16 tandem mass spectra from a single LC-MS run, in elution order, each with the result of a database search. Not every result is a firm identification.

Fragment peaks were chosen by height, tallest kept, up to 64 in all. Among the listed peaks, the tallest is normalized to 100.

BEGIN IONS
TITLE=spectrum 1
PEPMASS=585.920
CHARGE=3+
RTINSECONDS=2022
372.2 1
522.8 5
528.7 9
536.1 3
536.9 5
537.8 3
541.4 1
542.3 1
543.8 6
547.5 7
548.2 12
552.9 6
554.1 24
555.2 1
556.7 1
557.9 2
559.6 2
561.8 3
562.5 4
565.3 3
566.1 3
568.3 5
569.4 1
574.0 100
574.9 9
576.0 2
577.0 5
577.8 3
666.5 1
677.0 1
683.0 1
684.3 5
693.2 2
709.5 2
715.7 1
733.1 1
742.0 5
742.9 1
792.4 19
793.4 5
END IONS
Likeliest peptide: ATTDNS(+79.97)PSSKAEDGPAK
How sure: 85%
Alternative assignments: none
Modifications: phosphorylation on S6 | Calculated mass: 1754.7360 Da | Protein: Neuromodulin (Gap43, P06837) | Measured neutral mass: 1754.738 Da
Matched peaks:
* 543.8 = y11^2
* 742.0 = y14^2
* 792.4 = y15^2
* 528.7 = y15^3

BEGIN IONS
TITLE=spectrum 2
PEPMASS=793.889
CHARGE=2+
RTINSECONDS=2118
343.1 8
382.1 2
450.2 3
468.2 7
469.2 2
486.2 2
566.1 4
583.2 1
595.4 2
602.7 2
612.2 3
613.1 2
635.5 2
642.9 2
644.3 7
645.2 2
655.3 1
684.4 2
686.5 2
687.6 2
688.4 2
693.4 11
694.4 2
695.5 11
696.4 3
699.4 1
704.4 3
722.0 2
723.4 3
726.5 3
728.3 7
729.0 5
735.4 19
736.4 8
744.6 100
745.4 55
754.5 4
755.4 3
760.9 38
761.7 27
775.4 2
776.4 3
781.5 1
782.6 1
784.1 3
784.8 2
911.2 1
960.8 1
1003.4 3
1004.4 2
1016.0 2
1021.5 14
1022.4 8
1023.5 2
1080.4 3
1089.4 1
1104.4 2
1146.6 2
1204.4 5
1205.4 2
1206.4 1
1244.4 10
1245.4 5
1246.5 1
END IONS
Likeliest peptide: AANKT(+79.97)PPKSPGDPAR
How sure: 65%
Alternative assignments: AANKTPPKS(+79.97)PGDPAR, probability 25%
The fragments leave the site open.
Protein: Tubulin polymerization-promoting protein (Tppp, Q7TQD2) | Measured neutral mass: 1585.763 Da
Matched peaks, taking the likeliest candidate:
* 343.1 = y3
* 612.2 = y6
* 1021.5 = y10
* 566.1 = b5
* 1244.4 = b12
* 1003.4 = y10-H2O
* 468.2 = b5-H3PO4
* 1146.6 = b12-H3PO4
* 744.6 = parent-H3PO4^2
* 469.2 = b5-H3PO4 iso1
* 1022.4 = y10 iso1
* 1245.4 = b12 iso1

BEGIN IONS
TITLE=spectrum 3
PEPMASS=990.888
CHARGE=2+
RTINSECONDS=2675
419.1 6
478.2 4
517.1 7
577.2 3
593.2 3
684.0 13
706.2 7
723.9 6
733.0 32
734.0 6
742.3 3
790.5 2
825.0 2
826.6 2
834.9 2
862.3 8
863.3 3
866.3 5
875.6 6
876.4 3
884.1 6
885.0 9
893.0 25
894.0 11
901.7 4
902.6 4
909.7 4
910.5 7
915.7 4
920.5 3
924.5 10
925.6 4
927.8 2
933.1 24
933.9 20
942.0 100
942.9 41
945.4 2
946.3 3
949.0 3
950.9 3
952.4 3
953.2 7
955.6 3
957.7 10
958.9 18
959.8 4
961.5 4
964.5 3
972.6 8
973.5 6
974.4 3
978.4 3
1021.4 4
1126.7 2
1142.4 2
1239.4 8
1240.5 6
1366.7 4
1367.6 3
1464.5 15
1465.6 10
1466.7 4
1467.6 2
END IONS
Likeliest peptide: S(+79.97)M(+15.99)SDPKPLS(+79.97)PTADESSR
How sure: 65%
Alternative assignments: SM(+15.99)S(+79.97)DPKPLS(+79.97)PTADESSR, probability 25%
The fragments leave the site open.
Protein: Protein piccolo (Pclo, Q9QYX7) | Measured neutral mass: 1979.761 Da
Matched peaks, taking the likeliest candidate:
* 478.2 = y4
* 593.2 = y5
* 862.3 = y8
* 1142.4 = y10
* 1239.4 = y11
* 1464.5 = y13
* 733.0 = y13^2
* 517.1 = b4
* 742.3 = b6
* 952.4 = b8
* 1366.7 = y13-H3PO4
* 419.1 = b4-H3PO4
* 1021.4 = b9-H3PO4
* 684.0 = y13-H3PO4^2 or y12^2
* 942.0 = parent-H3PO4^2
* 863.3 = y8 iso1
* 1240.5 = y11 iso1
* 1465.6 = y13 iso1

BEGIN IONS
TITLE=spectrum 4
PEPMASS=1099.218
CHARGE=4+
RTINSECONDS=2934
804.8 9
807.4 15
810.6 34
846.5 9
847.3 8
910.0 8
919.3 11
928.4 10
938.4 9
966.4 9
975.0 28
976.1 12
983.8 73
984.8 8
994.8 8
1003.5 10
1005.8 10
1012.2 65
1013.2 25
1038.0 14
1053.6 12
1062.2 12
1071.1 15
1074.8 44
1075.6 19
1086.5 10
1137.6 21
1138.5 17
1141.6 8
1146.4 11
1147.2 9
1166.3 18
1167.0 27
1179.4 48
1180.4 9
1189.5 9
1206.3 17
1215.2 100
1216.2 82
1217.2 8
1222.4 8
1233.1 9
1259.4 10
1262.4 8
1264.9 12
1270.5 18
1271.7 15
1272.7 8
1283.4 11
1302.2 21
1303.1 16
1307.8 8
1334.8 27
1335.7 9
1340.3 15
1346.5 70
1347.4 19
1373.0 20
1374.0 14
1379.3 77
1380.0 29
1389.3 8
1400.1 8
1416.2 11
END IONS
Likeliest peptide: MQVDQEEPHTEEQQQQPQT(+79.97)PAENKAESEEMETSQAGSK
How sure: 85%
Alternative assignments: none
Modifications: phosphorylation on T19 | Calculated mass: 4392.8272 Da | Protein: Heat shock 70 kDa protein 4 (Hspa4, Q61316) | Measured neutral mass: 4392.843 Da
Matched peaks:
* 807.4 = y8
* 938.4 = y9
* 1283.4 = y12
* 1012.2 = y19^2
* 1215.2 = y22^2
* 810.6 = y22^3
* 1379.3 = y36^3
* 983.8 = b16^2
* 1137.6 = b19-H3PO4^2
* 1262.4 = b21-NH3^2
* 1074.8 = parent-H3PO4^4

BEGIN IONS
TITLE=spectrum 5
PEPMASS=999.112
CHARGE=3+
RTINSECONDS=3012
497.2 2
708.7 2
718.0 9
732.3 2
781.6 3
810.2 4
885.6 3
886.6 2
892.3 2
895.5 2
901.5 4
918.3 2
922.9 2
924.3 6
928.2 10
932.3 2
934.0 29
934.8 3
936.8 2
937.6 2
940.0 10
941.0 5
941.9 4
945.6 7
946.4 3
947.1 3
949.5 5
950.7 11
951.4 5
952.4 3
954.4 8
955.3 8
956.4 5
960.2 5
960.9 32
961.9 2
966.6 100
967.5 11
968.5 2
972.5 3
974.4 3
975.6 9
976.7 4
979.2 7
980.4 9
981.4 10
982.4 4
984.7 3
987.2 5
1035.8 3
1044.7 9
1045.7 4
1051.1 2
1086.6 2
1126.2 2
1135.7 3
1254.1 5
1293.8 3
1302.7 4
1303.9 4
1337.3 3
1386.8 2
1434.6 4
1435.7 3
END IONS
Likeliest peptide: SHS(+79.97)PTHT(+79.97)PTPETKPPTEDELHQQIK
How sure: 20%
Alternative assignments: S(+79.97)HSPTHT(+79.97)PTPETKPPTEDELHQQIK, probability 20%; S(+79.97)HS(+79.97)PTHTPTPETKPPTEDELHQQIK, probability 10%; SHS(+79.97)PTHTPT(+79.97)PETKPPTEDELHQQIK, probability 10%
The fragments leave the site open.
Measured neutral mass: 2994.314 Da
Matched peaks, taking the likeliest candidate:
* 895.5 = y7
* 1434.6 = y12
* 718.0 = y12^2
* 945.6 = y16^2
* 1044.7 = y18^2
* 1302.7 = y22^2
* 950.7 = b24^3
* 1337.3 = y23-H3PO4^2
* 810.2 = b7-H3PO4
* 732.3 = b13-H3PO4^2
* 966.6 = parent-H3PO4^3
* 1435.7 = y12 iso1

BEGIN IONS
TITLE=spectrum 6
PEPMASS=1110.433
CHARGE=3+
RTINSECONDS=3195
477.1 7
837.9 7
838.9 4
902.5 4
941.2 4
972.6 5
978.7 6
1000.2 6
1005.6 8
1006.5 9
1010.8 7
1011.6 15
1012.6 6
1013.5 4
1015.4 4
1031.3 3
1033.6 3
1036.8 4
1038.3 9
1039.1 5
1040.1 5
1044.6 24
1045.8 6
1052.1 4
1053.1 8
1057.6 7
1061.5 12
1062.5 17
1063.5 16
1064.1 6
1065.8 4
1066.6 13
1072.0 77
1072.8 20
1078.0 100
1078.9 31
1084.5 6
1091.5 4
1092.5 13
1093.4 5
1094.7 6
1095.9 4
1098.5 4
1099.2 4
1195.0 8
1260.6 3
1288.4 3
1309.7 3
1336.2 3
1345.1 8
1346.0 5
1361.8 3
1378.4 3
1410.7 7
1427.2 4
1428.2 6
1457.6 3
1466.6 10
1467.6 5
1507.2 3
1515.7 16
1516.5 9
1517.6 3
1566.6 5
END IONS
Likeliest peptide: TPTPLMANDS(+79.97)TETSEAGEEEEDHEGDSENK
How sure: 30%
Alternative assignments: TPTPLMANDSTETS(+79.97)EAGEEEEDHEGDSENK, probability 30%; TPTPLMANDSTET(+79.97)SEAGEEEEDHEGDSENK, probability 20%; TPTPLMANDST(+79.97)ETSEAGEEEEDHEGDSENK, probability 10%
The fragments leave the site open.
Measured neutral mass: 3328.277 Da
Matched peaks, taking the likeliest candidate:
* 477.1 = y4
* 1288.4 = y11
* 837.9 = y15^2
* 902.5 = y16^2
* 1195.0 = y21^2
* 1309.7 = y23^2
* 1345.1 = y24^2
* 1410.7 = y25^2
* 1515.7 = y27^2
* 1044.6 = y28^3
* 1427.2 = b26^2
* 1260.6 = y23-H3PO4^2
* 1361.8 = y25-H3PO4^2
* 1466.6 = y27-H3PO4^2
* 1378.4 = b26-H3PO4^2
* 1078.0 = parent-H3PO4^3

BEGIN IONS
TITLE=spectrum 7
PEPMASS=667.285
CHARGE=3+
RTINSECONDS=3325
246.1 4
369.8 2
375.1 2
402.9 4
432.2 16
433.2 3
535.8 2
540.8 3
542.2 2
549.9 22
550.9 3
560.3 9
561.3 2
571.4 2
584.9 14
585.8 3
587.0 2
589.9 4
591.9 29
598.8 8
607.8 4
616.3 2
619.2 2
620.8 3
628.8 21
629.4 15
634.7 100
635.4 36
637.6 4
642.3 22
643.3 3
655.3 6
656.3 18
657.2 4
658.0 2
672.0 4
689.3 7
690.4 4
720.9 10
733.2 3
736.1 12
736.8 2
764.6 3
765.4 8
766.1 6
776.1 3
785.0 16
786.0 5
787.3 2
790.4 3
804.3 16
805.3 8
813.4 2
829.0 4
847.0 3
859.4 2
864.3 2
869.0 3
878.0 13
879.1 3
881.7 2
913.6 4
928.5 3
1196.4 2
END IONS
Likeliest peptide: GSYLTHEAS(+79.97)GLDEQGEAR
How sure: 98%
Alternative assignments: none
Modifications: phosphorylation on S9 | Calculated mass: 1998.8320 Da | Protein: Cell adhesion molecule 4 (Cadm4, Q8R464) | Measured neutral mass: 1998.833 Da
Matched peaks:
* 246.1 = y2
* 375.1 = y3
* 432.2 = y4
* 560.3 = y5
* 689.3 = y6
* 804.3 = y7
* 571.4 = y10^2
* 790.4 = y14^2
* 847.0 = y15^2
* 859.4 = b8
* 1196.4 = b11
* 598.8 = b11^2
* 656.3 = b12^2
* 720.9 = b13^2
* 785.0 = b14^2
* 813.4 = b15^2
* 878.0 = b16^2
* 549.9 = b11-H3PO4^2
* 672.0 = b13-H3PO4^2
* 736.1 = b14-H3PO4^2
* 764.6 = b15-H3PO4^2
* 829.0 = b16-H3PO4^2
* 864.3 = b17-H3PO4^2
* 634.7 = parent-H3PO4^3
* 433.2 = y4 iso1
* 561.3 = y5 iso1
* 690.4 = y6 iso1
* 805.3 = y7 iso1

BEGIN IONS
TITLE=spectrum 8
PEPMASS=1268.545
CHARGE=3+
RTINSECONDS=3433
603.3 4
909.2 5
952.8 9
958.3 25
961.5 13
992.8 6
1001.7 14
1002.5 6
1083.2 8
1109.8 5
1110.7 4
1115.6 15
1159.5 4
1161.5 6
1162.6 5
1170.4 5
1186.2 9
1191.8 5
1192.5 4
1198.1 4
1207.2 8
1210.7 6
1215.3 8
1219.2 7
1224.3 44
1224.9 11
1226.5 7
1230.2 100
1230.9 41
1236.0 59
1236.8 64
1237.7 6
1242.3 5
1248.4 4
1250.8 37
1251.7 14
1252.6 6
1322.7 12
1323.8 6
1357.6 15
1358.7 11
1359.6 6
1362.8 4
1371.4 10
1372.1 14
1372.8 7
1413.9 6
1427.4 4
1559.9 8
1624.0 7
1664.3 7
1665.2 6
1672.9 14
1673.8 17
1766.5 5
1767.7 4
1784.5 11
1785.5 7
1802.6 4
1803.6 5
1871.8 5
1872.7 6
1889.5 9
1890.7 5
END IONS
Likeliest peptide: ETTQPETC(+57.02)DGHGC(+57.02)ETVSPSNSATPVSLGVQS(+79.97)PEHK
How sure: 85%
Alternative assignments: none
Modifications: carbamidomethylation on C8, carbamidomethylation on C13 and phosphorylation on S31 | Calculated mass: 3802.6088 Da | Protein: Ankyrin-2 (Ank2, Q8C8R3) | Measured neutral mass: 3802.613 Da
Matched peaks:
* 961.5 = y8
* 1161.5 = y10
* 1357.6 = y12
* 958.3 = y18^2
* 1001.7 = y19^2
* 1372.1 = y26^2
* 1559.9 = y29^2
* 1672.9 = y31^2
* 1115.6 = y31^3
* 1802.6 = b16
* 1889.5 = b17
* 1224.3 = b23^2
* 952.8 = y19-H3PO4^2
* 1362.8 = y26-H2O^2
* 1784.5 = b16-H2O
* 1872.7 = b17-NH3
* 1186.2 = y33-H2O^3 or y33-NH3^3
* 1236.0 = parent-H3PO4^3
* 1358.7 = y12 iso1
* 1785.5 = b16-H2O iso1
* 1803.6 = b16 iso1
* 1890.7 = b17 iso1

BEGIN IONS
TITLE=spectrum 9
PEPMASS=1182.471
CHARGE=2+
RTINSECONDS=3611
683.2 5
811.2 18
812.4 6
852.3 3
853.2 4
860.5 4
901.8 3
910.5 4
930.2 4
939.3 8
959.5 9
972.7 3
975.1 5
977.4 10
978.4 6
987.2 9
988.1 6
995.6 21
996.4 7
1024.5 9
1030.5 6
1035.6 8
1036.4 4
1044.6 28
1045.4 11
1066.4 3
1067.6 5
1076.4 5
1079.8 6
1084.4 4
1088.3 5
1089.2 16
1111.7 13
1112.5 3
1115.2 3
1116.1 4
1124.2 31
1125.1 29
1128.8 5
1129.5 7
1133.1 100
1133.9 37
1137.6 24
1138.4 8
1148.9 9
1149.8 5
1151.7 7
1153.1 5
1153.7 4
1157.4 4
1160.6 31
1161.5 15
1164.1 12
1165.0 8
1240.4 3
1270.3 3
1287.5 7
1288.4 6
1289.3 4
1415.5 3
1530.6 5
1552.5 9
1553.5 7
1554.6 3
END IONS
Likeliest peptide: FSDEGDSDSALDSVSPC(+57.02)PSS(+79.97)PK
How sure: 35%
Alternative assignments: LHQDFHT(+79.97)GERSYEC(+57.02)STC(+57.02)R picked at isotope +1, probability 15%; FSDEGDSDSALDSVS(+79.97)PC(+57.02)PSSPK, probability 15%; FSDEGDSDSALDSVSPC(+57.02)PS(+79.97)SPK, probability 5%
Measured neutral mass: 2362.927 Da
Matched peaks, taking the likeliest candidate:
* 852.3 = y7
* 939.3 = y8
* 1240.4 = y11
* 853.2 = b8
* 1124.2 = b11
* 1133.1 = parent-H3PO4^2

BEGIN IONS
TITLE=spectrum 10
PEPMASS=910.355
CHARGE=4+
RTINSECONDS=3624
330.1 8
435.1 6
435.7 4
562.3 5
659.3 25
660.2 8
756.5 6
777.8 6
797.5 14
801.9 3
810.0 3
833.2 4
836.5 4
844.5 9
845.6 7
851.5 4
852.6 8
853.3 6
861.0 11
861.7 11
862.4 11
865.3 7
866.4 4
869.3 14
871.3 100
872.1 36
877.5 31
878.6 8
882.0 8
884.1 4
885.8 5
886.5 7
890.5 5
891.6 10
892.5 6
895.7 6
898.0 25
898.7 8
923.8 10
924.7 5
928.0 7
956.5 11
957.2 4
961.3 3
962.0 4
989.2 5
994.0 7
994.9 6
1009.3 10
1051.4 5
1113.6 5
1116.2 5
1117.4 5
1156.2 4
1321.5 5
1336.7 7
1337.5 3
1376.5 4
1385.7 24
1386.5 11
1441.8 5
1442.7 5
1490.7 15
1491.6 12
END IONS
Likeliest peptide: SQSELDDQHDYDS(+79.97)VASDEDT(+79.97)DQEPLPSAGATR
How sure: 15%
Alternative assignments: SQSELDDQHDYDSVAS(+79.97)DEDT(+79.97)DQEPLPSAGATR, probability 10%; SQSELDDQHDYDS(+79.97)VAS(+79.97)DEDTDQEPLPSAGATR, probability 5%
The fragments leave the site open.
Measured neutral mass: 3637.391 Da
Matched peaks, taking the likeliest candidate:
* 562.3 = y6
* 659.3 = y7
* 869.3 = y9
* 891.6 = y16^2
* 1051.4 = b18^2
* 1385.7 = b23^2
* 851.5 = y9-H2O
* 1336.7 = b23-H3PO4^2
* 1441.8 = b25-H3PO4^2

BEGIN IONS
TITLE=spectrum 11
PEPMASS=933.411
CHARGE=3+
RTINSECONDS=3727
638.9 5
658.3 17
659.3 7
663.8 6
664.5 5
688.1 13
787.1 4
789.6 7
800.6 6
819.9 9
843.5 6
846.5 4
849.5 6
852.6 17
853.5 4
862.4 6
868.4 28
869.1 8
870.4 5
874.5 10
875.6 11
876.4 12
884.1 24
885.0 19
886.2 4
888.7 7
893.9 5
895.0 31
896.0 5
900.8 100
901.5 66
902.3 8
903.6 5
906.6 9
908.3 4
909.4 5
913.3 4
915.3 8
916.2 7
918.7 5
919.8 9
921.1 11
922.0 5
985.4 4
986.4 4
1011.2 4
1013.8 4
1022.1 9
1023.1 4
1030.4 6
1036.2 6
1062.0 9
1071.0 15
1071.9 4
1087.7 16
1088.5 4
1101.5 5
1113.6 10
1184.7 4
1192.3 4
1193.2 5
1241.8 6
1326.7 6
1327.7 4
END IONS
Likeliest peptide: TAAPS(+79.97)PDRRDSAS(+79.97)PGAASGLDPLDSAR
How sure: 55%
Alternative assignments: TAAPSPDRRDS(+79.97)AS(+79.97)PGAASGLDPLDSAR, probability 10%; T(+79.97)AAPSPDRRDSAS(+79.97)PGAASGLDPLDSAR, probability 10%; TAAPS(+79.97)PDRRDS(+79.97)ASPGAASGLDPLDSAR, probability 5%
The fragments leave the site open.
Protein: Potassium/sodium hyperpolarization-activated cyclic nucleotide-gated channel 2 (Hcn2, O88703) | Measured neutral mass: 2797.211 Da
Matched peaks, taking the likeliest candidate:
* 658.3 = y6
* 1030.4 = y10
* 1101.5 = y11
* 1326.7 = y14
* 884.1 = y18^2
* 852.6 = y24^3
* 849.5 = b16^2
* 1071.0 = b21^2
* 868.4 = y8-H2O
* 800.6 = b16-H3PO4^2
* 1022.1 = b21-H3PO4^2
* 1062.0 = b21-H2O^2
* 1184.7 = b24-H3PO4^2
* 900.8 = parent-H3PO4^3
* 659.3 = y6 iso1
* 1327.7 = y14 iso1

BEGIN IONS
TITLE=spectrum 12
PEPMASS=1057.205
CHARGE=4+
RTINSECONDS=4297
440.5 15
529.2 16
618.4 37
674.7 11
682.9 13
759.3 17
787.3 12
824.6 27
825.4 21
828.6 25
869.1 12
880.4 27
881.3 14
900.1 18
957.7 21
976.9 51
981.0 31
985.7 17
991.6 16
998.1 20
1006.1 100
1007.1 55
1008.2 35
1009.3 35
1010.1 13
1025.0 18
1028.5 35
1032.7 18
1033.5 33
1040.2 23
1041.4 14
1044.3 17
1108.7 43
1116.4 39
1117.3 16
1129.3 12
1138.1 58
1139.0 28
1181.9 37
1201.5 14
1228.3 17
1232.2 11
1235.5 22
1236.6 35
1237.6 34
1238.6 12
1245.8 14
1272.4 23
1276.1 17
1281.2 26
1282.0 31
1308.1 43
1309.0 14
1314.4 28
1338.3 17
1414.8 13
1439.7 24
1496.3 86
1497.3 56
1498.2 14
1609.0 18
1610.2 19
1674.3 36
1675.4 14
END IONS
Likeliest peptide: ASQPS(+79.97)PPAQEAGYSTLAQSYTPDHPSELPEEPSS(+79.97)PQER
How sure: 50%
Alternative assignments: ASQPS(+79.97)PPAQEAGYSTLAQSYTPDHPSELPEEPS(+79.97)SPQER, probability 10%; AS(+79.97)QPSPPAQEAGYSTLAQSYTPDHPSELPEEPSS(+79.97)PQER, probability 10%; ASQPSPPAQEAGY(+79.97)STLAQSYTPDHPSELPEEPSS(+79.97)PQER, probability 5%
The fragments leave the site open.
Measured neutral mass: 4224.791 Da
Matched peaks, taking the likeliest candidate:
* 529.2 = y4
* 880.4 = y7
* 440.5 = y7^2
* 1235.5 = y10
* 618.4 = y10^2
* 674.7 = y11^2
* 900.1 = y15^2
* 957.7 = y16^2
* 1006.1 = y17^2
* 1181.9 = y20^2
* 1245.8 = y21^2
* 1281.2 = y22^2
* 1201.5 = b12
* 682.9 = b13^2
* 976.9 = b19^2
* 1108.7 = b21^2
* 1439.7 = b27^2
* 1496.3 = b28^2
* 1609.0 = b30^2
* 1232.2 = y22-H3PO4^2
* 1138.1 = y19^2 or y9
* 1032.7 = parent-H3PO4^4
* 881.3 = y7 iso1

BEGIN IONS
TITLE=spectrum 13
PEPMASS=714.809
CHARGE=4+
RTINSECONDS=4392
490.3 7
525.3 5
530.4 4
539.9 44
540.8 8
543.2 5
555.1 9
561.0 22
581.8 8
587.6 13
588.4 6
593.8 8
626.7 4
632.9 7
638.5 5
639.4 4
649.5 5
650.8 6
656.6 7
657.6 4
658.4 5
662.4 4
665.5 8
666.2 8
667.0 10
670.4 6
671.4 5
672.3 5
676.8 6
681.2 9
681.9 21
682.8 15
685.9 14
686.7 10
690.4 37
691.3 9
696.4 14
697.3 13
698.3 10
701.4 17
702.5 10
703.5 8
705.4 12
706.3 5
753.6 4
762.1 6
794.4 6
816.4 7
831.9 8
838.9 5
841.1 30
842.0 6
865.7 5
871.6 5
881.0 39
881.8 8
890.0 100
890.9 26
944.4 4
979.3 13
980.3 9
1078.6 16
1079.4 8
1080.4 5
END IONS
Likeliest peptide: TEATQGLDYVPSAGTIS(+79.97)PTSS(+79.97)LEEDK
How sure: 40%
Alternative assignments: TEATQGLDYVPSAGTIS(+79.97)PTS(+79.97)SLEEDK, probability 25%; TEATQGLDYVPSAGTIS(+79.97)PT(+79.97)SSLEEDK, probability 10%
The fragments leave the site open.
Measured neutral mass: 2855.207 Da
Matched peaks, taking the likeliest candidate:
* 890.0 = y16^2
* 701.4 = b7
* 816.4 = b8
* 979.3 = b9
* 539.9 = b10^2
* 881.0 = y16-H2O^2
* 841.1 = y16-H3PO4^2 or y15^2
* 1078.6 = b10 or y19^2
* 690.4 = parent-H3PO4^4

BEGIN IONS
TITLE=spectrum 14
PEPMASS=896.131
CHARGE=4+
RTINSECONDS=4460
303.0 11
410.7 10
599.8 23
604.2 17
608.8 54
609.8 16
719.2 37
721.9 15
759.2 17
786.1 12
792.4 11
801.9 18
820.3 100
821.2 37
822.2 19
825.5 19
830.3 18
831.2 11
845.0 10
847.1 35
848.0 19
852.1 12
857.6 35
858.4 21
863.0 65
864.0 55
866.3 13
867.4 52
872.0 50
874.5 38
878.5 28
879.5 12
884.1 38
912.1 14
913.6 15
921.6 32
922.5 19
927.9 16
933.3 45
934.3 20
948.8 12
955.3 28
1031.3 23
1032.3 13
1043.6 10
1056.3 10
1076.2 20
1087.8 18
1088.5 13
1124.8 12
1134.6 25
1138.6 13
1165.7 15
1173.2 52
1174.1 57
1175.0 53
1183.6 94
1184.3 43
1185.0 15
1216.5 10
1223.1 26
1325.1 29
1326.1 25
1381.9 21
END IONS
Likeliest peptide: GKET(+79.97)PEPLVEEGPQS(+79.97)PEGESQPWLTDDADQR
How sure: 70%
Alternative assignments: GKET(+79.97)PEPLVEEGPQSPEGES(+79.97)QPWLTDDADQR, probability 10%; GKETPEPLVEEGPQS(+79.97)PEGES(+79.97)QPWLTDDADQR, probability 10%
The fragments leave the site open.
Protein: Capping protein-inhibiting regulator of actin dynamics (Cracd, Q5PR69) | Measured neutral mass: 3580.495 Da
Matched peaks, taking the likeliest candidate:
* 303.0 = y2
* 604.2 = y5
* 719.2 = y6
* 820.3 = y7
* 933.3 = y8
* 1216.5 = y10
* 608.8 = y10^2
* 1031.3 = b9
* 1076.2 = b19^2
* 1183.6 = b21^2
* 1325.1 = b23^2
* 1134.6 = b21-H3PO4^2
* 1223.1 = b22-H2O^2
* 872.0 = parent-H3PO4^4
* 821.2 = y7 iso1
* 934.3 = y8 iso1
* 1032.3 = b9 iso1

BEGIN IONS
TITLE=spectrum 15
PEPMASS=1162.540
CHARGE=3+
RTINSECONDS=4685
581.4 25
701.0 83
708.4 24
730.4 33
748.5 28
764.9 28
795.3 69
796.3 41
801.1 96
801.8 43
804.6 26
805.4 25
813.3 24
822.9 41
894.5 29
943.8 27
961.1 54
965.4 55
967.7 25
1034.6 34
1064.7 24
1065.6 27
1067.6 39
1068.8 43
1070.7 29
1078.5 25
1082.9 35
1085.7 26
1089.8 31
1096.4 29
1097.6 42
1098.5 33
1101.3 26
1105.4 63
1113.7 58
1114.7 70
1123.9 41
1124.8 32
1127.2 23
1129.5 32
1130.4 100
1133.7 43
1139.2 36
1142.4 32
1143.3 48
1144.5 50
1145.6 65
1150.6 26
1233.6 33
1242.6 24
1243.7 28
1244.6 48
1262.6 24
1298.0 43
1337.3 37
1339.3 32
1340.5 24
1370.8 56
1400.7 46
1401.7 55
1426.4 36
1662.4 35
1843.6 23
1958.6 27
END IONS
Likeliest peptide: AGNLYDISEDNS(+79.97)LQELDQPAAPVAVSSNASTTK
How sure: 70%
Alternative assignments: AGNLYDIS(+79.97)EDNSLQELDQPAAPVAVSSNASTTK, probability 20%
The fragments leave the site open.
Protein: Glutamate receptor ionotropic, NMDA 2B (Grin2b, Q01097) | Measured neutral mass: 3484.598 Da
Matched peaks, taking the likeliest candidate:
* 708.4 = y7
* 795.3 = y8
* 894.5 = y9
* 965.4 = y10
* 581.4 = y12^2
* 1400.7 = y15
* 701.0 = y15^2
* 764.9 = y16^2
* 822.9 = y17^2
* 943.8 = y19^2
* 1426.4 = y27^2
* 1127.2 = b20^2
* 813.3 = y17-H2O^2
* 1034.6 = b18-H2O^2
* 1337.3 = b25-H2O^2
* 1078.5 = b10 or b20-H3PO4^2
* 796.3 = y8 iso1

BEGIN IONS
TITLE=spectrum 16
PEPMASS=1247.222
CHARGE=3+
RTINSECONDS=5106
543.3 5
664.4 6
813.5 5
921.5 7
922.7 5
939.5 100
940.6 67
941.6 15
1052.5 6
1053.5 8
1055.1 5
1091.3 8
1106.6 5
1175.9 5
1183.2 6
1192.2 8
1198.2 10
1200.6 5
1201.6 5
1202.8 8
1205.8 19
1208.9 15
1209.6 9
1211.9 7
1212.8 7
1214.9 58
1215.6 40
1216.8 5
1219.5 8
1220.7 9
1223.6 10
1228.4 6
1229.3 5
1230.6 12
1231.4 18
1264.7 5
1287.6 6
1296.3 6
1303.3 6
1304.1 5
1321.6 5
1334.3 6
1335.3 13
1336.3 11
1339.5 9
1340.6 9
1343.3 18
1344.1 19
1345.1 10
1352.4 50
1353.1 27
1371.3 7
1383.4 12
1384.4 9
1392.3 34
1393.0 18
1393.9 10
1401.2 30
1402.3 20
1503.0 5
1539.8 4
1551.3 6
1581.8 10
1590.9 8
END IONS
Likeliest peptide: GHDLSPLASDILTNTS(+79.97)GSM(+15.99)DEGDDYLPPTTPAVEK
How sure: 25%
Alternative assignments: GHDLSPLASDILTNTSGS(+79.97)M(+15.99)DEGDDYLPPTTPAVEK, probability 20%; GHDLS(+79.97)PLASDILTNTSGSM(+15.99)DEGDDYLPPTTPAVEK, probability 15%; GHDLSPLASDILT(+79.97)NTSGSM(+15.99)DEGDDYLPPTTPAVEK, probability 10%
The fragments leave the site open.
Measured neutral mass: 3738.644 Da
Matched peaks, taking the likeliest candidate:
* 543.3 = y5
* 939.5 = y9
* 1052.5 = y10
* 1215.6 = y11
* 1228.4 = y34^3
* 1106.6 = b11
* 1219.5 = b12
* 1055.1 = b20^2
* 1205.8 = b23^2
* 1401.2 = b26^2
* 921.5 = y9-H2O
* 1352.4 = b26-H3PO4^2
* 1392.3 = b26-H2O^2
* 1539.8 = b29-H2O^2
* 1214.9 = parent-H3PO4^3
* 940.6 = y9 iso1
* 1216.8 = y11 iso1

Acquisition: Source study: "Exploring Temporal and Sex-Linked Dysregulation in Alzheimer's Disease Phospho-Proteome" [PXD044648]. Source species: Mus musculus. Sample conditions: material: hippocampus; time: 9 months of age; extract: TiO2-enriched phosphopeptides. Proteins were subjected to digestion with trypsin. Setup: LTQ Orbitrap Elite, CID. MS2 resolution: low (0.5 m/z tolerance).